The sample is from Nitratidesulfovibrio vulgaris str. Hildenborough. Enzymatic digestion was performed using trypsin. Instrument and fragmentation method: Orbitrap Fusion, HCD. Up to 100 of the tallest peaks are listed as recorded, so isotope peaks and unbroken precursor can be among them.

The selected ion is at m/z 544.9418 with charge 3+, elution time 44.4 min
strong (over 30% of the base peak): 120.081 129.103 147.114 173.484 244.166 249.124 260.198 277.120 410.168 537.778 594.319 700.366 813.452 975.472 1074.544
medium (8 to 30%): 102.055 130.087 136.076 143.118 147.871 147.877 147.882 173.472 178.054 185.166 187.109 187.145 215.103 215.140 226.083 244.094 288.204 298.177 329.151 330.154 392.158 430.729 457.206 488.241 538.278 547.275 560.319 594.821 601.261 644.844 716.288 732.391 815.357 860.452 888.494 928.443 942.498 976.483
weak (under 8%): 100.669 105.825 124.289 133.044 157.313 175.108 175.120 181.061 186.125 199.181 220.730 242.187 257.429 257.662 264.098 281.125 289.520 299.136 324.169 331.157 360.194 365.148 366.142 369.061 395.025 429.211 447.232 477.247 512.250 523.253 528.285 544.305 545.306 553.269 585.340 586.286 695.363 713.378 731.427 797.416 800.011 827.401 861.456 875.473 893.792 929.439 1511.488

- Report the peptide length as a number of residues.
  It contains 16 residues.

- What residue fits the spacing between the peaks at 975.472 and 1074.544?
  The difference is 99.072, which corresponds to valine (V), residue mass 99.068.

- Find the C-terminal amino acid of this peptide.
  Lysine (K).

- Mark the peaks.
  147.11,y1 +K
260.20,y2 +I
547.28,y5 +GDD
732.39,y7 +GK
860.45,y9 +GA
430.73,y9(2+)
975.47,y10 +D
488.24,y10(2+)
1074.54,y11 +V
537.78,y11(2+)
594.32,y12(2+) +I
644.84,y13(2+) +T
695.36,y14(2+) +T
244.09,b2 +EN
129.10,y1-H2O
130.09,y1-NH3
242.19,y2-H2O
226.08,b2-H2O
102.06,a1
538.28,y11(2+) 13C
594.82,y12(2+) 13C
861.46,y9 13C
976.48,y10 13C

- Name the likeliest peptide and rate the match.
  ENTTIVDGAGKGDDIK (99%)

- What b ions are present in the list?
  b2.

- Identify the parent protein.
  Chaperonin GroEL (groEL, Q72AL6), residues 328 to 343.

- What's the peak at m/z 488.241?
  m/z 488.241 is y10(2+): the last 10 residues (DGAGKGDDIK), charge 2+.